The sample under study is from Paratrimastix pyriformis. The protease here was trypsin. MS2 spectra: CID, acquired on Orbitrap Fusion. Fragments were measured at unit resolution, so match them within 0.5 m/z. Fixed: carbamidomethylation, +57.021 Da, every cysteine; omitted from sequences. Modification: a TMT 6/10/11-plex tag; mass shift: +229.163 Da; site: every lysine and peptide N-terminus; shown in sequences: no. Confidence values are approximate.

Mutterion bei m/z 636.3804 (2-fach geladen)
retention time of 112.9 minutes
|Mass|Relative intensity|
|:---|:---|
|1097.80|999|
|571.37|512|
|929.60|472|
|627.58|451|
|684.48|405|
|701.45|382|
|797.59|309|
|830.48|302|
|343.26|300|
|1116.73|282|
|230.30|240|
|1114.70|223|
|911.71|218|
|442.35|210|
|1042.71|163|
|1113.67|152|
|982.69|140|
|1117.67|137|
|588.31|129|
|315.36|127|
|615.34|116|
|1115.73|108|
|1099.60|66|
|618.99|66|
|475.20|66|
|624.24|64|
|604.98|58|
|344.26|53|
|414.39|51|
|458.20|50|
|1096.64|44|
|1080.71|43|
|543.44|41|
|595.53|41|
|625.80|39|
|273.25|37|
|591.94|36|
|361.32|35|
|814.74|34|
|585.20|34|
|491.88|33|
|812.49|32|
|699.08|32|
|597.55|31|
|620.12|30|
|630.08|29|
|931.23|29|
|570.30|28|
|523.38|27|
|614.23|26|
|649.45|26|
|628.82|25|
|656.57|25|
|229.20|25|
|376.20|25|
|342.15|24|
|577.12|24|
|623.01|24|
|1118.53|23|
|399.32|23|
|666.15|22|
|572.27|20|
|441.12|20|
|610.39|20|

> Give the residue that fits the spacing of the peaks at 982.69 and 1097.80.
Subtraction gives 115.11, which matches the residue mass of aspartate (D) (115.03).

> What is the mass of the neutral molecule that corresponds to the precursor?
The value is 1270.746 Da, the product of (m/z − 1.00728) and 2.

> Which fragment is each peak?
1097.80: b8
571.37: b3
929.60: y8
627.58: parent-H2O 2+
684.48: b4
701.45: y6
797.59: b5
830.48: y7
343.26: b1
911.71: b6
442.35: b2
982.69: b7
588.31: y5
315.36: a1
475.20: y4
414.39: a2
458.20: y4-NH3
1080.71: b8-NH3
543.44: a3
273.25: y2-NH3
361.32: y3
812.49: y7-H2O
570.30: y5-H2O
572.27: b3 isotope

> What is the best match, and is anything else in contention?
LVELLNADR
Confidence in the match: very strong, 99%

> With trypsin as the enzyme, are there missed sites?
None.

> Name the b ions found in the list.
b1, b2, b3, b4, b5, b6, b7 and b8.

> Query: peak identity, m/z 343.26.
m/z 343.26 = b1; the first residue (L), charge 1+.